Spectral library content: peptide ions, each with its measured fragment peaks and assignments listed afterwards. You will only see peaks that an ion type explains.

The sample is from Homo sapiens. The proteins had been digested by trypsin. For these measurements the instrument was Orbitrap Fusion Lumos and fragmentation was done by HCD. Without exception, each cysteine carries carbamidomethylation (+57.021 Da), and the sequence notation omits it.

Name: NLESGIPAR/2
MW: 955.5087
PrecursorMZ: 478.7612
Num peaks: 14
84.04 65 immonium E-H2O
86.10 999 immonium L/I
87.06 38 a_1
102.06 55 immonium E
175.12 170 y_1
200.14 600 a_2
211.11 53 b_2-NH3
228.13 162 b_2
326.18 123 y_3-NH3
343.21 177 y_3
357.18 90 b_3
513.31 119 y_5
600.35 380 y_6
729.39 453 y_7
Reliability: 0.99

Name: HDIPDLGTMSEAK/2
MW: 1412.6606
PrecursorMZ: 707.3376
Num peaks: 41
102.06 16 immonium E
104.05 22 immonium M
110.07 357 immonium H
129.10 59 y_1-H2O
130.09 43 y_1-NH3
147.11 74 y_1
200.14 22 y_2-H2O
201.12 21 y_2-NH3
217.08 29 internal SE
218.15 128 y_2
235.08 45 b_2-H2O
253.09 871 b_2
326.17 20 internal DIP
329.18 20 y_3-H2O
338.18 50 a_3
347.19 17 y_3
348.17 501 b_3-H2O
366.18 531 b_3
434.22 77 y_4
484.24 17 internal PDLGT
516.24 19 y_10-NH3^2
524.75 29 y_10^2
565.27 55 y_5
578.26 46 b_5
663.35 16 a_6
666.31 37 y_6
691.34 36 b_6
698.33 57 precursor-H2O^2
723.33 99 y_7
748.36 25 b_7
836.42 157 y_8
849.41 37 b_8
951.44 55 y_9
980.45 32 b_9
1030.49 60 y_10-H2O
1048.50 999 y_10
1143.57 22 y_11-H2O
1161.58 227 y_11
1196.53 45 b_11
1267.56 30 b_12
1276.61 178 y_12
Reliability: 0.99

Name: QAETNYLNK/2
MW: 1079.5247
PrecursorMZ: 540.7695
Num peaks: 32
84.04 255 immonium E-H2O
84.08 181 immonium K-NH3
86.10 408 immonium L/I
101.07 167 a_1
102.06 326 immonium E
129.10 628 y_1-H2O
130.09 183 y_1-NH3
136.08 300 immonium Y
147.11 367 y_1
172.11 233 a_2
182.09 177 b_2-H2O
183.08 308 b_2-NH3
200.10 147 b_2
216.10 99 internal TN
244.13 202 y_2-NH3
261.16 649 y_2
312.12 161 b_3-NH3
374.24 269 y_3
379.16 92 internal TNY
526.23 235 b_5-H2O
531.76 999 precursor-H2O^2
537.30 271 y_4
651.35 227 y_5
689.29 361 b_6-H2O
690.28 202 b_6-NH3
752.39 384 y_6
802.37 199 b_7-H2O
863.42 108 y_7-H2O
881.43 354 y_7
916.41 96 b_8-H2O
917.40 105 b_8-NH3
952.47 110 y_8
Reliability: 0.99

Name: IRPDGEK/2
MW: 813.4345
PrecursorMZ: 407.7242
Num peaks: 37
84.04 88 immonium E-H2O
84.08 839 immonium K-NH3
86.10 323 immonium L/I
101.11 43 immonium K
102.06 247 immonium E
129.10 999 y_1-H2O
130.09 979 y_1-NH3
147.11 964 y_1
159.08 31 internal GE-CO
187.07 32 internal GE
213.09 79 internal PD
253.17 893 b_2-NH3
258.15 129 y_2-H2O
270.11 72 internal PDG
270.19 404 b_2
276.16 49 y_2
315.17 49 y_3-H2O
333.18 486 y_3
351.18 46 y_6^2
369.19 27 internal RPD
398.72 160 precursor-H2O^2
399.15 156 internal PDGE
426.21 22 internal RPDG
448.21 41 y_4
482.27 939 b_4
511.30 62 a_5
522.27 27 b_5-NH3
527.25 81 y_5-H2O
539.30 562 b_5
545.26 335 y_5
640.34 779 a_6
650.33 28 b_6-H2O
651.31 26 b_6-NH3
668.34 848 b_6
683.35 34 y_6-H2O
684.33 55 y_6-NH3
701.36 75 y_6
Reliability: 0.99

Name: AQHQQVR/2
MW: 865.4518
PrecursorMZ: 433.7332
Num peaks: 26
84.04 25 immonium Q-NH3
110.07 612 immonium H
112.09 28 immonium R-NH3
158.09 48 y_1-NH3
175.12 317 y_1
183.08 269 b_2-NH3
200.10 190 b_2
257.13 33 internal QQ
266.12 99 internal QH
274.19 102 y_2
319.15 99 b_3-H2O
320.14 33 b_3-NH3
334.19 999 y_5^2
337.16 116 b_3
389.70 224 y_6-NH3^2
394.18 47 internal QHQ
402.25 301 y_3
425.22 44 precursor-NH3^2
465.22 31 b_4
493.25 36 internal HQQV
512.29 71 y_4-H2O
513.28 141 y_4-NH3
530.30 834 y_4
650.34 91 y_5-NH3
667.36 998 y_5
778.40 26 y_6-NH3
Reliability: 0.99